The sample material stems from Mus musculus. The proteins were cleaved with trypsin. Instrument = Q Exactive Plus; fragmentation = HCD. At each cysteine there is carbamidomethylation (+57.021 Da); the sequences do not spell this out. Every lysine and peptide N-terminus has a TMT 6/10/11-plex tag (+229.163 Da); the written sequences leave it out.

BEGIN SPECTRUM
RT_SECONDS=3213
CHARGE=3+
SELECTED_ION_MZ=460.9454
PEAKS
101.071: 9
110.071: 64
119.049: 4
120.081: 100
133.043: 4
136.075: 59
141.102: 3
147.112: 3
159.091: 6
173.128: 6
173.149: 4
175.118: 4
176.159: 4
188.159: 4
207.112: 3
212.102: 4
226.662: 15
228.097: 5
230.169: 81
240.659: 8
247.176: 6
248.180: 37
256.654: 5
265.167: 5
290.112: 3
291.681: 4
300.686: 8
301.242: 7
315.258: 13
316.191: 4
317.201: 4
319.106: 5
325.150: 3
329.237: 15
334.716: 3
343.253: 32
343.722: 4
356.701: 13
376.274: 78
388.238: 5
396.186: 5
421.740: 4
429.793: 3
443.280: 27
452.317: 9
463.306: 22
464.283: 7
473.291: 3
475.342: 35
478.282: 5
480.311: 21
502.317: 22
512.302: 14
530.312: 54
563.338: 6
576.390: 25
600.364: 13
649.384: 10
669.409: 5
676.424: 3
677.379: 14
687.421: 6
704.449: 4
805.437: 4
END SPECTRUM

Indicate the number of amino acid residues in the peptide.
The peptide has 8 residues.

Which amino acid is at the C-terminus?
K (lysine).

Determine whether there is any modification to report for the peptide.
No reportable modification.

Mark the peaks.
376.27 y1 +K; 475.34 y2 +V; 576.39 y3 +T; 704.45 y4 +Q; 329.24 b1 +V; 443.28 b2 +N; 530.31 b3 +S; 677.38 b4 +F; 805.44 b5 +Q; 687.42 y4-NH3; 343.72 y4-H2O++; 512.30 b3-H2O; 301.24 a1; 502.32 a3; 649.38 a4; 101.07 Q immonium; 120.08 F immonium; 230.17 cleaved tag

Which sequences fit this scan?
VNSFQTVK, firm, 99%

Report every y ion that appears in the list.
y1, y2, y3 and y4.

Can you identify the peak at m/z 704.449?
The peak at m/z 704.449 is the ion y4, which here means the last 4 residues (QTVK), charge 1+.

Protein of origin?
YLP motif-containing protein 1 (Ylpm1, Q9R0I7), residues 464 to 471.